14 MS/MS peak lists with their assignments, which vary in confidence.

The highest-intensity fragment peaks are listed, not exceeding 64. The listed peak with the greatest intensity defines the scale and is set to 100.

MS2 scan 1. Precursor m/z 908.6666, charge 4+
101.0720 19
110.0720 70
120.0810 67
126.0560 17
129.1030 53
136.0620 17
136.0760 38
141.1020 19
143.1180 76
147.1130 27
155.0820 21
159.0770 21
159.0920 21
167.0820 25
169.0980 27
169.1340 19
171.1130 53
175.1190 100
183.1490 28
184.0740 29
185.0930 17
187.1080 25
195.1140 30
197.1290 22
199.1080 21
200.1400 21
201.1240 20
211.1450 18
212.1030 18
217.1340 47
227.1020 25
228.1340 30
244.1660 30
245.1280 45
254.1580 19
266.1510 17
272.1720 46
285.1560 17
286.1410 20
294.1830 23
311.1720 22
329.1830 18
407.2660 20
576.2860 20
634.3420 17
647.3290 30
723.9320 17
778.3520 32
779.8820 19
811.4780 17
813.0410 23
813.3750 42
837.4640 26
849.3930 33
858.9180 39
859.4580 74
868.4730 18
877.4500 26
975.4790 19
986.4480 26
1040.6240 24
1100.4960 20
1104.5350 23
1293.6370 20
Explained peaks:
y1 +R	175.1190
y4^2 +QAD	245.1280
y7 +AMS	778.3520
y8 +A	849.3930
y9 +H	986.4480
y10 +N	1100.4960
y23^3	813.0410
b2 +GL	171.1130
b4 +TG	329.1830
b4-18	311.1720
a2	143.1180
a3	244.1660
internal GLN	285.1560
immonium Q	101.0720
immonium H	110.0720
immonium W	159.0920
y23^3 iso1	813.3750
Peptide call: GLTGLNINTQT[Phospho]PPRDGASAWANDVNHAAMSQADR picked at isotope +2
Chance of being right: 0.30
Could also be: GLTGLN[Deamidated]INT[Phospho]QTPPRDGASAWANDVNHAAMSQADR picked at isotope +1 (0.15); GLTGLNIN[Deamidated]T[Phospho]QTPPRDGASAWANDVNHAAMSQADR picked at isotope +1 (0.15); GLTGLNINT[Phospho]QTPPRDGASAWAN[Deamidated]DVNHAAMSQADR picked at isotope +1 (0.10)

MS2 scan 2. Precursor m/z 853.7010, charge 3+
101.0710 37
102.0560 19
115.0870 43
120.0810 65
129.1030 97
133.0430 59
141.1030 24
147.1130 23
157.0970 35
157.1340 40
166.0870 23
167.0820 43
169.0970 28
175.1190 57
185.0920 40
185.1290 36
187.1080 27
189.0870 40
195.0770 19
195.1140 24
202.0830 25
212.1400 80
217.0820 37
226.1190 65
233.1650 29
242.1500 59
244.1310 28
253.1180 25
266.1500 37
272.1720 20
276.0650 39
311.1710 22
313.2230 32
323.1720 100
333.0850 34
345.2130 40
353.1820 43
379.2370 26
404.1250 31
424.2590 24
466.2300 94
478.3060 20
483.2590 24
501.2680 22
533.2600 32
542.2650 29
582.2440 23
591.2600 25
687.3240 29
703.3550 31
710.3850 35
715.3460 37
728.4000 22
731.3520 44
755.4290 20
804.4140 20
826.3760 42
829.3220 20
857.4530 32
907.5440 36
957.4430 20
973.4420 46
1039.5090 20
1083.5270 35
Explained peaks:
y1 +R	175.1190
y7	829.3220
b2 +AL	185.1290
b3 +G	242.1500
b10	957.4430
y7-98	731.3520
y11-98^2	591.2600
a2	157.1340
immonium Q	101.0710
immonium E	102.0560
Peptide call: ALGVSLGDDEPPQPSVS[Phospho]PATS[Phospho]MSR picked at isotope +1
Chance of being right: 0.35
Could also be: ALGVSLGDDEPPQPSVS[Phospho]PAT[Phospho]SMSR picked at isotope +1 (0.15); ALGVSLGDDEPPQPSVS[Phospho]PATSMS[Phospho]R picked at isotope +1 (0.05); ALGVSLGDDEPPQPS[Phospho]VSPATS[Phospho]MSR picked at isotope +1 (0.05)

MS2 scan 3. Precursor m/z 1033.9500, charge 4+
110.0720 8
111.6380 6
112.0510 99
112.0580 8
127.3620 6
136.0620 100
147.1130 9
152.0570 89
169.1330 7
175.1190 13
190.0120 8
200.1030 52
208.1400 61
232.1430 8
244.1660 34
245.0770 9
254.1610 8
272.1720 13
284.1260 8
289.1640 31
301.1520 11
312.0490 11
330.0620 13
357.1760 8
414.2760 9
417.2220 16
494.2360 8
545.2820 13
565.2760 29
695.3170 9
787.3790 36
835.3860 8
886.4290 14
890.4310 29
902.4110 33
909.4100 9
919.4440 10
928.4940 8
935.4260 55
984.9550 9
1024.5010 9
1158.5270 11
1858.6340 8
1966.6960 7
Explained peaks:
y1 +R	175.1190
y2 +G	232.1430
y3 +G	289.1640
y4 +Q	417.2220
y5 +Q	545.2820
y8 +GGQ	787.3790
y9 +D	902.4110
y11 +QQ	1158.5270
b2 +AQ	200.1030
b3 +T	301.1520
y7-17^2	357.1760
b3-17	284.1260
Peptide call: AQTPASGATDRT[Phospho]PTAVT[Phospho]PAGELNESSSSQQQDGGQQQGGR picked at isotope +2
Chance of being right: 0.15
Could also be: AQTPAS[Phospho]GATDRTPTAVT[Phospho]PAGELNESSSSQQQDGGQQQGGR picked at isotope +2 (0.05); AQTPAS[Phospho]GATDRT[Phospho]PTAVTPAGELNESSSSQQQDGGQQQGGR picked at isotope +2 (0.05)

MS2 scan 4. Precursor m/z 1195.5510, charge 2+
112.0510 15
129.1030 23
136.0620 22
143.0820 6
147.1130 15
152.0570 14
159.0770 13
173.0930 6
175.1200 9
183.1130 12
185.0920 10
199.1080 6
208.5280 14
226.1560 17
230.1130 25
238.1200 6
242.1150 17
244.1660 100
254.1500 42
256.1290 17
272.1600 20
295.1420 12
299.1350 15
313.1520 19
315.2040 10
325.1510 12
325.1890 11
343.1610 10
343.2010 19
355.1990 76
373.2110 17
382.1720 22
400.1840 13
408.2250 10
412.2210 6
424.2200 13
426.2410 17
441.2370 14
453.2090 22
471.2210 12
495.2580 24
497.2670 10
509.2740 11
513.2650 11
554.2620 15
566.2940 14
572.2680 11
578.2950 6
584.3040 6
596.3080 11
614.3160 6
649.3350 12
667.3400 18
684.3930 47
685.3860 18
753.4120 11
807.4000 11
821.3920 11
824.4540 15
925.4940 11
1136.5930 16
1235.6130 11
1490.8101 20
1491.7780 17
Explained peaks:
y1 +K	147.1130
y2 +P	244.1660
y3 +E	373.2110
y6 +PTL	684.3930
b3 +LSA	272.1600
b4 +A	343.2010
y1-18	129.1030
y2-18	226.1560
y3-18	355.1990
y7-98	753.4120
y8-98	824.4540
y9-98	925.4940
b2-18	183.1130
b3-18	254.1500
b4-18	325.1890
b5-18	412.2210
b6-18	513.2650
b7-18	584.3040
a4	315.2040
internal SAA	230.1130
internal PSA-18	238.1200
internal PSA	256.1290
internal PTLE	441.2370
Peptide call: LSAASTATPSAVAS[Phospho]ATAS[Phospho]PTLEPK picked at isotope +1
Chance of being right: 0.40
Could also be: LSAASTAT[Phospho]PSAVASATAS[Phospho]PTLEPK picked at isotope +1 (0.35); LSAASTATPS[Phospho]AVASATAS[Phospho]PTLEPK picked at isotope +1 (0.10)
Protein match: Glycogenin (gnn, V5ILS6)
Location: 397-420

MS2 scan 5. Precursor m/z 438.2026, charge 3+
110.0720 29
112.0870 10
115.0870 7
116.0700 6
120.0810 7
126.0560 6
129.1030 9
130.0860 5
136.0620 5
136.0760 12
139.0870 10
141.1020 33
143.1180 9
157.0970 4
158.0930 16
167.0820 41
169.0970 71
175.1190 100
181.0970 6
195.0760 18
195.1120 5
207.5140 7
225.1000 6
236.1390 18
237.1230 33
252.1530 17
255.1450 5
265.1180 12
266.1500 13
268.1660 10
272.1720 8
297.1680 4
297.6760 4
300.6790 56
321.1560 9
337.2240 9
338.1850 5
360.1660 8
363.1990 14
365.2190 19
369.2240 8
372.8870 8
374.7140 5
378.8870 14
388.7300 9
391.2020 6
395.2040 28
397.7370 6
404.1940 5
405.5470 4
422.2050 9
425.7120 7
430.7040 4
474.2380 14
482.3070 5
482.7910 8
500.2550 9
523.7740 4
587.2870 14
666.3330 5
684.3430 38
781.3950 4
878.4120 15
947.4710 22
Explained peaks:
y1 +R	175.1190
y3 +ST	363.1990
y4 +H	500.2550
y5 +S	587.2870
y6 +P	684.3430
y7 +P	781.3950
y7^2	391.2020
b2 +PA	169.0970
b3 +V	268.1660
b4 +P	365.2190
y1-17	158.0930
y6-18	666.3330
y8-98^2	425.7120
y9-98	947.4710
y9-98^2	474.2380
y10-98^2	523.7740
a2	141.1020
a4	337.2240
parent-98^3	405.5470
internal PP	195.1120
internal SH	225.1000
immonium H	110.0720
immonium R-17	112.0870
Peptide call: PAVPS[Phospho]PPSHSTR
Chance of being right: 0.90
Could also be: nothing close
Modifications: phosphorylation on S5
Matched intensity: 49%
Bonds covered: 9 of 11
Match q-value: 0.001
Protein match: RNA polymerase II holoenzyme cyclin-like subunit (NCU11252, A7UW89)
Location: 41-52

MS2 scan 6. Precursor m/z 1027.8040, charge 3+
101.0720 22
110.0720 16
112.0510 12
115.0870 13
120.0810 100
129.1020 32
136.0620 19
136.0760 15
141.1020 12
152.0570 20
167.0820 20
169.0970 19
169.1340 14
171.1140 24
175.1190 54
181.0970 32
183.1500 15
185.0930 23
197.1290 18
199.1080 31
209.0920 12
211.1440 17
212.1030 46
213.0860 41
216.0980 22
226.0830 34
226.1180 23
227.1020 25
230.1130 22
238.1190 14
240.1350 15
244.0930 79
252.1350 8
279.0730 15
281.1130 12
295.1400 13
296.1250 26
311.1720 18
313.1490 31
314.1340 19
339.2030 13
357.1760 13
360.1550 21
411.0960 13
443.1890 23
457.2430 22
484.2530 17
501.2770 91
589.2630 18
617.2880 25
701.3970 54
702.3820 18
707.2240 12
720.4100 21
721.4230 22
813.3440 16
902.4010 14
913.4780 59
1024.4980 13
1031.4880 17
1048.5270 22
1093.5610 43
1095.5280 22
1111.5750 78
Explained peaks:
y1 +R	175.1190
y4 +PQT	501.2770
y6 +SL	701.3970
y8 +PD	913.4780
y8^2	457.2430
y10 +PT	1111.5750
b2 +EN	244.0930
b3 +I	357.1760
y4-17	484.2530
y10-18	1093.5610
b2-18	226.0830
a2	216.0980
internal PTD-18	296.1250
internal PTD	314.1340
internal QLP	339.2030
internal FPD	360.1550
internal PDFTQ	589.2630
internal PES[Phospho]PTD	707.2240
immonium Q	101.0720
immonium F	120.0810
Peptide call: ENIPES[Phospho]PTDGFPDFTQLPTPDSLPQTR picked at isotope +2
Chance of being right: 0.65
Could also be: ENIPESPTDGFPDFT[Phospho]QLPTPDSLPQTR picked at isotope +2 (0.15); ENIPESPT[Phospho]DGFPDFTQLPTPDSLPQTR picked at isotope +2 (0.05)
Protein match: RNA binding protein Jsn1 (NCU06199, Q7SBC4)
Location: 110-136

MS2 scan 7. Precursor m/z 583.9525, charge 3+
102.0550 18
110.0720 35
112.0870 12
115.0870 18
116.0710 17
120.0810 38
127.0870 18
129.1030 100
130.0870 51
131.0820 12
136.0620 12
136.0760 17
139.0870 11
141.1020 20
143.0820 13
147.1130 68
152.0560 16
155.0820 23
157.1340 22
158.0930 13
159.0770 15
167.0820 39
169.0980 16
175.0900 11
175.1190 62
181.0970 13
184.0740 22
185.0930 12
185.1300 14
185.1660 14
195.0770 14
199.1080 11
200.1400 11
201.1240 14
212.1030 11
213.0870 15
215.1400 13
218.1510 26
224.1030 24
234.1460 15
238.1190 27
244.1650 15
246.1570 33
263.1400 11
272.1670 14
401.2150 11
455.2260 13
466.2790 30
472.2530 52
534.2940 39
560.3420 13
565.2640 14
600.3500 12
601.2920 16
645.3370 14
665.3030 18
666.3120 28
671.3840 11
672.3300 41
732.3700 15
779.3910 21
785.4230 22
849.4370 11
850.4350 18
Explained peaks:
y1 +R	175.1190
y2 +A	246.1570
y4 +PE	472.2530
y5 +E	601.2920
y6 +A	672.3300
y7 +I	785.4230
b2 +SA	159.0770
y1-17	158.0930
y4-17	455.2260
a2	131.0820
immonium E	102.0550
immonium R-17	112.0870
Peptide call: SAVS[Phospho]PATTAVIAEPEAR
Chance of being right: 0.65
Could also be: SAVSPATT[Phospho]AVIAEPEAR (0.15); SAVSPAT[Phospho]TAVIAEPEAR (0.05)
Protein match: Structural maintenance of chromosomes protein 4 (NCU09063, Q7S1T6)
Location: 151-167

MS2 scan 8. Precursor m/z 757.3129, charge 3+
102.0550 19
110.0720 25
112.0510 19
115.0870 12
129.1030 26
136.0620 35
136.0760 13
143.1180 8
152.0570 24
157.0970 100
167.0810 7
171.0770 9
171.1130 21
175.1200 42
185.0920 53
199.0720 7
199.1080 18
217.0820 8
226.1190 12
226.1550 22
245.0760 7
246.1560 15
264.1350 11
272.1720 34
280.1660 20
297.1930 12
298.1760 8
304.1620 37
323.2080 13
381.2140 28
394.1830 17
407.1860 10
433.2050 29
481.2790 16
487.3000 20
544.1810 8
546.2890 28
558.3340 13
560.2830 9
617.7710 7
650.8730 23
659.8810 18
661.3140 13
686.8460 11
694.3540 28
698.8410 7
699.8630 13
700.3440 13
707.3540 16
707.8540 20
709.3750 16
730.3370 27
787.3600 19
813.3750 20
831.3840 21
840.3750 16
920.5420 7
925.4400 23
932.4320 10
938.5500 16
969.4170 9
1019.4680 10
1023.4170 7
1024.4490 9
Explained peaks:
y1 +R	175.1200
y2 +E	304.1620
y3 +E	433.2050
y4 +I	546.2890
y5 +D	661.3140
b2 +SP	185.0920
b5 +PKA	481.2790
b10	1024.4490
y6-98	730.3370
y7-98	831.3840
y8-98	932.4320
y9-98	1019.4680
b2-18	167.0810
b3-18	264.1350
a2	157.0970
internal PKA	297.1930
internal PPK	323.2080
immonium E	102.0550
Peptide call: SPPKAPTDDDESTTS[Phospho]DIEER
Chance of being right: 0.90
Could also be: SPPKAPTDDDESTT[Phospho]SDIEER (0.05)
Modifications: phosphorylation on S15
Matched intensity: 38%
Bonds covered: 8 of 19
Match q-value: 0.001
Protein match: Nucleosome assembly protein (naf-1, F5HGC3)
Location: 304-323

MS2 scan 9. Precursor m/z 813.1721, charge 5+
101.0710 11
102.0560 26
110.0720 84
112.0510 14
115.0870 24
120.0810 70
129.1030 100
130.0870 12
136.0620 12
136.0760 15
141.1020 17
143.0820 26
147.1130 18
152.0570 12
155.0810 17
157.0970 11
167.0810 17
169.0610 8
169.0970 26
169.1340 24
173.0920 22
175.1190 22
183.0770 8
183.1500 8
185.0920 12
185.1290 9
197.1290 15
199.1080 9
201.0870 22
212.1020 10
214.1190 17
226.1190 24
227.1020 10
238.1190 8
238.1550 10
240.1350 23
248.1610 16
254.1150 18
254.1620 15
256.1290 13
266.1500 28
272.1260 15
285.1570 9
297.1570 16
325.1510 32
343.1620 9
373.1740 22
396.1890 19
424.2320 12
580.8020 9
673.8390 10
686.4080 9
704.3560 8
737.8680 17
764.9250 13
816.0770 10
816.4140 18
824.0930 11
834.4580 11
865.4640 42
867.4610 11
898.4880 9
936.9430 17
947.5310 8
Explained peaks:
y1 +R	175.1190
y9	865.4640
y12^2 +GTH	580.8020
y13^2 +W	673.8390
y15^2 +GA	737.8680
b3^2 +KES	173.0920
y9-18^2	424.2320
b2-18	240.1350
internal GVG	214.1190
internal GVGA	285.1570
internal AVDS	373.1740
immonium E	102.0560
immonium H	110.0720
immonium F	120.0810
Peptide call: KESFASTSM[Oxidation]S[Phospho]PTTSHPSTPAVDSGVGAWGTHPAASAVHGR picked at isotope +2
Chance of being right: 0.20
Could also be: KESFASTSM[Oxidation]SPTTSHPST[Phospho]PAVDSGVGAWGTHPAASAVHGR picked at isotope +2 (0.05); KESFAS[Phospho]TSM[Oxidation]SPTTSHPSTPAVDSGVGAWGTHPAASAVHGR picked at isotope +2 (0.05); KES[Phospho]FASTSM[Oxidation]SPTTSHPSTPAVDSGVGAWGTHPAASAVHGR picked at isotope +2 (0.05)

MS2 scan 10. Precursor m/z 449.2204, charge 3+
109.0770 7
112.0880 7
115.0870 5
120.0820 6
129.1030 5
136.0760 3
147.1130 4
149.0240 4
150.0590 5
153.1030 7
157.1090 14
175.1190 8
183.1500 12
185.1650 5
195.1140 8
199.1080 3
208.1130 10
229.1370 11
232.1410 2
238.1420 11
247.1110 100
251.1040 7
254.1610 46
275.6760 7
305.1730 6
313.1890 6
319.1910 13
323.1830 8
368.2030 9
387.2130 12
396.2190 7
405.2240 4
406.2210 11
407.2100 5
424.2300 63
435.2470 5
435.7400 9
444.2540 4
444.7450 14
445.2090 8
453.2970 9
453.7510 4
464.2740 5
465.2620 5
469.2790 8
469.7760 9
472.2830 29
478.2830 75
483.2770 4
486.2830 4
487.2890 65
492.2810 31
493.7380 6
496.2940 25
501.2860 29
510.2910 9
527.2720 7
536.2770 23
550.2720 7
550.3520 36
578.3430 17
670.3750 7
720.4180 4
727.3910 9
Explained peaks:
y1 +M	150.0590
y2 +P	247.1110
y6	670.3750
y7 +G	727.3910
b2 +RP	254.1610
b8^2	445.2090
b9^2 +P	493.7380
b10^2 +I	550.2720
b3-18	323.1830
b4-98	424.2300
b8-98^2	396.2190
b9-98^2	444.7450
b10-98^2	501.2860
internal PGGR	368.2030
internal PGGRPI	578.3430
immonium R-17	112.0880
Peptide call: RPST[Phospho]PGGRPIPM
Chance of being right: 0.55
Could also be: RPS[Phospho]TPGGRPIPM (0.40)
Protein match: Uncharacterized protein (NCU02809, Q7SEK5)
Location: 101-112

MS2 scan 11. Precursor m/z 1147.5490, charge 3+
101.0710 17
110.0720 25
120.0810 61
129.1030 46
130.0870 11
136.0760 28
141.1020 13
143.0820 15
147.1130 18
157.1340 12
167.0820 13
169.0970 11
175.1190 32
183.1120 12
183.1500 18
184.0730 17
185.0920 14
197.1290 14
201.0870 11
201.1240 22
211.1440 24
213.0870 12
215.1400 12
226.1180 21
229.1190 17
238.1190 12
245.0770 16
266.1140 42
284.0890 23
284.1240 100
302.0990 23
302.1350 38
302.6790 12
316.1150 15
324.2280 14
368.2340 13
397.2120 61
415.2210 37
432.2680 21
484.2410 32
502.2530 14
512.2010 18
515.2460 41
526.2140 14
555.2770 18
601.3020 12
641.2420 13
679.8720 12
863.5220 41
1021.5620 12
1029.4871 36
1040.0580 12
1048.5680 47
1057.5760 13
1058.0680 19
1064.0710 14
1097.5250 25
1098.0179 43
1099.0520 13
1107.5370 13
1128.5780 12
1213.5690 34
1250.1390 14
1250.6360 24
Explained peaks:
y1 +R	175.1190
y6^2	368.2340
y7 +Q	863.5220
y7^2	432.2680
b3 +EGD	302.0990
y19-98^2	1064.0710
y22-98^2	1250.1390
b3-18	284.0890
b5-18	512.2010
b6-18	641.2420
immonium Q	101.0710
immonium H	110.0720
y22-98^2 iso1	1250.6360
Peptide call: EGDLDEAINEESSTQLS[Phospho]AIHLEDQPPRPLR picked at isotope +1
Chance of being right: 0.25
Could also be: EGDLDEAINEES[Phospho]STQLSAIHLEDQPPRPLR picked at isotope +1 (0.15); EGDLDEAINEESS[Phospho]TQLSAIHLEDQPPRPLR picked at isotope +1 (0.15); EGDLDEAINEESST[Phospho]QLSAIHLEDQPPRPLR picked at isotope +1 (0.05)

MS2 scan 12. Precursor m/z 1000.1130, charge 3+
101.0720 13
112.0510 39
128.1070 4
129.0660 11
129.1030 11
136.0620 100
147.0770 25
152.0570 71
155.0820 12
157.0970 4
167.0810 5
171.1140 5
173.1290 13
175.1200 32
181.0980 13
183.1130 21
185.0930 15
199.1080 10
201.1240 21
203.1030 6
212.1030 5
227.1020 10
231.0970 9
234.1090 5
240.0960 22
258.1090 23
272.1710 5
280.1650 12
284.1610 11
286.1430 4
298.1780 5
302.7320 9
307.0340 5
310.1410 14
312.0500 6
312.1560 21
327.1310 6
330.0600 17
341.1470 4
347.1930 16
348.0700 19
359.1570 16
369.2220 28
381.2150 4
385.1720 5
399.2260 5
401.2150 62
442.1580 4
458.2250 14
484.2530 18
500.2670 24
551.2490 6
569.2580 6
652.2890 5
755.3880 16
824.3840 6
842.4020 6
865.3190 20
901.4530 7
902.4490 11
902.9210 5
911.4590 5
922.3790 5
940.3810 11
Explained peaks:
y1 +R	175.1200
y3 +PE	401.2150
b2 +VT	201.1240
b4 +EQ	458.2250
b7 +PTV	755.3880
y4-98	484.2530
y8-98	940.3810
b2-18	183.1130
b3-18	312.1560
a2	173.1290
internal PTV-18	280.1650
internal PTV	298.1780
internal TEQ-18	341.1470
internal TEQ	359.1570
internal TGPE	385.1720
internal PTVT	399.2260
immonium Q	101.0720
Peptide call: VTEQPTVTTGPETTTTTTLS[Phospho]TSTT[Phospho]PER picked at isotope +1
Chance of being right: 0.35
Could also be: VTEQPTVTTGPETTTTTTLST[Phospho]STT[Phospho]PER picked at isotope +1 (0.10); VTEQPTVTTGPETTTTTTLSTS[Phospho]TT[Phospho]PER picked at isotope +1 (0.05)

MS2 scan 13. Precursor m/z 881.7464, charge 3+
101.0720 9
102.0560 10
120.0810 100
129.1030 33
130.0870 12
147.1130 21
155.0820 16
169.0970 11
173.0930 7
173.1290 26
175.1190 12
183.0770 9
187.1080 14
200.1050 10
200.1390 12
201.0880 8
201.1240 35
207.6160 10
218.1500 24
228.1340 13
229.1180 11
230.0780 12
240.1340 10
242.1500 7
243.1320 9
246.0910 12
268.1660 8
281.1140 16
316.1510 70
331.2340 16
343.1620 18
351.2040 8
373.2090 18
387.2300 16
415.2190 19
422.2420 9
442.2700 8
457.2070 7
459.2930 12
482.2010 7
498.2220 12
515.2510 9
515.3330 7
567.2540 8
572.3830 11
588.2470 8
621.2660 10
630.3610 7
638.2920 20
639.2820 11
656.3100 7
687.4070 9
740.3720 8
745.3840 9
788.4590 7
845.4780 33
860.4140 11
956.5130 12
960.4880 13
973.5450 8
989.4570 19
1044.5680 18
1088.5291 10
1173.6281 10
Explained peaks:
y1 +K	147.1130
y2 +A	218.1500
y3 +I	331.2340
y4 +Q	459.2930
y5 +L	572.3830
y6 +D	687.4070
y7 +T	788.4590
y8 +G	845.4780
y9 +Q	973.5450
y10 +A	1044.5680
y11 +E	1173.6281
y1-18	129.1030
y1-17	130.0870
y2-18	200.1390
y2-17	201.1240
y4-17	442.2700
y9-17	956.5130
b8-98	656.3100
parent-64^3	860.4140
internal IND	343.1620
internal NIND	457.2070
immonium Q	101.0720
immonium E	102.0560
Peptide call: ASSS[Phospho]ANGVM[Oxidation]NINDLEAQGTDLQIAK
Chance of being right: 0.35
Could also be: AS[Phospho]SSANGVM[Oxidation]NINDLEAQGTDLQIAK (0.25); ASS[Phospho]SANGVM[Oxidation]NINDLEAQGTDLQIAK (0.25)
Protein match: DUF6699 domain-containing protein (NCU05498, Q7S6U1)
Location: 33-57

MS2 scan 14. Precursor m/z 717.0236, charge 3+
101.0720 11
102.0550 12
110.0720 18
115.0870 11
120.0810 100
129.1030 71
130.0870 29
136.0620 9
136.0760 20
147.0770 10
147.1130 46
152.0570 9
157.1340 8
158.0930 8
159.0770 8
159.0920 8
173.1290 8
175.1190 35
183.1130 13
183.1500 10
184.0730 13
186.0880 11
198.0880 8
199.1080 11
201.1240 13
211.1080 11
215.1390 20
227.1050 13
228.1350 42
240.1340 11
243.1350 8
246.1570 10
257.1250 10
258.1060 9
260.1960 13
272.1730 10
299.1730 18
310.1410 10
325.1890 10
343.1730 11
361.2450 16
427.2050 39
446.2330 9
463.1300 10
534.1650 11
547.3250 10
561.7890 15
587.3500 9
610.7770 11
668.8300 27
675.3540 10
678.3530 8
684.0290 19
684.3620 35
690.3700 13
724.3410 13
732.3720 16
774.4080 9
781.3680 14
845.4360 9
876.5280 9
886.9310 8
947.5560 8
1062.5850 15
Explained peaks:
y1 +K	147.1130
y2 +L	260.1960
y3 +T	361.2450
y5 +PE	587.3500
b10^2	610.7770
b12^2 +LN	724.3410
b13^2 +N	781.3680
y1-18	129.1030
y1-17	130.0870
y6-17	684.3620
y15-18^2	886.9310
b4-98	427.2050
b10-98^2	561.7890
b12-98^2	675.3540
b13-98^2	732.3720
parent-98^3	684.0290
immonium E	102.0550
Peptide call: SRNS[Phospho]PLRDVDLNNPETLK picked at isotope +1
Chance of being right: 0.70
Could also be: S[Phospho]RNSPLRDVDLNNPETLK picked at isotope +1 (0.20)
Protein match: R3H domain-containing protein, variant (NCU05343, V5IPT4)
Location: 317-334

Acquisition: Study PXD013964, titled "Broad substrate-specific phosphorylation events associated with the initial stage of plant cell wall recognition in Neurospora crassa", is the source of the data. Sample origin: Neurospora crassa. Protease used: trypsin. For these measurements the instrument was Q Exactive.